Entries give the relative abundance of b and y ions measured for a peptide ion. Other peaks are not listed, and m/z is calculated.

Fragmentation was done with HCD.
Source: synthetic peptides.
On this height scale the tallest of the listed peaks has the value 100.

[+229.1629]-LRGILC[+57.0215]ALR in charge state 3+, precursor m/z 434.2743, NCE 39
1013.613;4 <b(7)>
942.576;8 <b(6)>
802.460;21 <y(7)>
782.545;2 <b(5)>
745.439;7 <y(6)>
632.355;50 <y(5)>
563.852;19 <b(8)^2>
556.377;3 <b(3)>
519.271;89 <y(4)>
507.310;50 <b(7)^2>
479.784;3 <y(8)^2>
471.791;95 <b(6)^2>
391.776;35 <b(5)^2>
359.240;35 <y(3)>
343.254;15 <b(1)>
335.234;10 <b(4)^2>
316.681;3 <y(5)^2>
288.203;11 <y(2)>
278.692;12 <b(3)^2>
260.139;5 <y(4)^2>
250.181;21 <b(2)^2>
175.119;100 <y(1)>

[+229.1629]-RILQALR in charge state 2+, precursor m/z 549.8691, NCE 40
811.535;16 <b(5)>
740.498;24 <b(4)>
713.467;23 <y(6)>
612.439;7 <b(3)>
600.383;8 <y(5)>
499.355;5 <b(2)>
487.299;4 <y(4)>
462.813;8 <b(6)^2>
406.271;16 <b(5)^2>
386.271;12 <b(1)>
370.753;7 <b(4)^2>
359.240;4 <y(3)>
288.203;6 <y(2)>
175.119;100 <y(1)>

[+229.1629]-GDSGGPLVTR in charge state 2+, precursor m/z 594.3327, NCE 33
1013.547;20 <b(9)>
912.499;47 <b(8)>
901.474;8 <y(9)>
813.430;73 <b(7)>
786.447;84 <y(8)>
699.415;15 <y(7)>
642.393;5 <y(6)>
603.294;63 <b(5)>
546.272;7 <b(4)>
489.251;9 <b(3)>
402.219;100 <b(2)>
375.235;4 <y(3)>
287.192;12 <b(1)>
276.167;29 <y(2)>
175.119;99 <y(1)>

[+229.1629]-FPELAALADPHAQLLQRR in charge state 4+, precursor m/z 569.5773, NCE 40
884.542;3 <y(7)>
858.492;11 <b(6)>
813.505;1 <y(6)>
787.455;14 <b(5)>
780.442;3 <y(14)^2>
744.923;6 <y(13)^2>
716.418;27 <b(4)>
709.405;5 <y(12)^2>
652.863;7 <y(11)^2>
617.344;3 <y(10)^2>
603.334;57 <b(3)>
572.363;1 <y(4)>
559.831;100 <y(9)^2>
511.304;9 <y(8)^2>
474.291;2 <b(2)>
442.775;5 <y(7)^2>
377.239;28 <b(1)>
373.556;2 <y(9)^3>
341.205;2 <y(8)^3>
175.119;13 <y(1)>

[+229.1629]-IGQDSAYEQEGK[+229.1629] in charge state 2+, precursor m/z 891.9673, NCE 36
1440.680;9 <y(11)>
1350.637;8 <b(10)>
1255.600;9 <y(9)>
1221.595;13 <b(9)>
1140.573;31 <y(8)>
1093.536;21 <b(8)>
1053.541;11 <y(7)>
982.504;20 <y(6)>
964.494;19 <b(7)>
819.441;27 <y(5)>
801.430;31 <b(6)>
730.393;24 <b(5)>
690.398;36 <y(4)>
643.361;100 <b(4)>
562.340;31 <y(3)>
528.334;21 <b(3)>
433.297;84 <y(2)>
400.276;25 <b(2)>
376.276;32 <y(1)>
343.254;61 <b(1)>

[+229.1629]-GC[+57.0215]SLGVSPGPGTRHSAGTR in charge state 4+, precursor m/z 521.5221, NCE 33
890.460;5 <b(7)>
803.428;12 <b(6)>
775.413;4 <y(16)^2>
718.871;30 <y(15)^2>
704.360;49 <b(5)>
690.361;5 <y(14)^2>
647.338;13 <b(4)>
640.826;54 <y(13)^2>
628.316;2 <y(6)>
597.310;100 <y(12)^2>
548.784;31 <y(11)^2>
534.254;24 <b(3)>
520.273;19 <y(10)^2>
517.278;38 <y(16)^3>
491.257;1 <y(5)>
471.747;3 <y(9)^2>
447.222;4 <b(2)>
427.553;10 <y(13)^3>
398.543;27 <y(12)^3>
366.192;5 <y(11)^3>
347.185;6 <y(10)^3>
175.119;5 <y(1)>

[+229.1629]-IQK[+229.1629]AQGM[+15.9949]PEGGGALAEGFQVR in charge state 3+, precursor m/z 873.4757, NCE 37
1387.696;23 <y(14)>
1290.644;5 <y(13)>
1161.601;29 <y(12)>
1104.580;8 <y(11)>
1084.688;10 <b(6)>
1047.558;8 <y(10)>
1035.556;1 <b(17)^2>
1027.666;5 <b(5)>
990.537;4 <y(9)>
942.524;3 <b(15)^2>
919.500;10 <y(8)>
907.006;4 <b(14)^2>
899.608;5 <b(4)>
850.464;8 <b(13)^2>
814.945;3 <b(12)^2>
806.416;21 <y(7)>
735.378;12 <y(6)>
729.413;7 <b(9)^2>
694.352;5 <y(14)^2>
616.365;26 <b(7)^2>
606.336;51 <y(5)>
549.314;3 <y(4)>
542.848;100 <b(6)^2>
514.337;59 <b(5)^2>
471.313;18 <b(2)>
450.308;23 <b(4)^2>
414.789;23 <b(3)^2>
402.246;7 <y(3)>
368.193;4 <y(6)^2>
343.254;38 <b(1)>
274.187;8 <y(2)>
175.119;49 <y(1)>

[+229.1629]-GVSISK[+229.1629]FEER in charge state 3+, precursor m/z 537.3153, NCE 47
1224.679;4 <y(8)>
1024.562;4 <y(6)>
937.530;2 <y(5)>
718.414;6 <b(9)^2>
673.408;16 <b(5)>
662.377;2 <y(9)^2>
653.892;6 <b(8)^2>
612.843;6 <y(8)^2>
589.371;11 <b(7)^2>
586.376;19 <b(4)>
580.273;10 <y(4)>
515.837;31 <b(6)^2>
512.785;3 <y(6)^2>
473.292;61 <b(3)>
469.269;2 <y(5)^2>
433.204;6 <y(3)>
386.260;37 <b(2)>
304.162;66 <y(2)>
287.192;38 <b(1)>
175.119;100 <y(1)>

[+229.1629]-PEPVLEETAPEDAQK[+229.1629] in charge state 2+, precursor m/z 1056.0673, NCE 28
1655.869;8 <y(13)>
1536.763;9 <b(12)>
1459.748;5 <y(11)>
1346.664;4 <y(10)>
1217.621;9 <y(9)>
1195.641;25 <b(9)>
1124.604;11 <b(8)>
1088.578;12 <y(8)>
1023.556;16 <b(7)>
987.531;11 <y(7)>
916.494;44 <y(6)>
894.513;20 <b(6)>
765.471;16 <b(5)>
690.398;9 <y(4)>
652.387;21 <b(4)>
575.371;75 <y(3)>
504.334;9 <y(2)>
456.266;100 <b(2)>
376.276;34 <y(1)>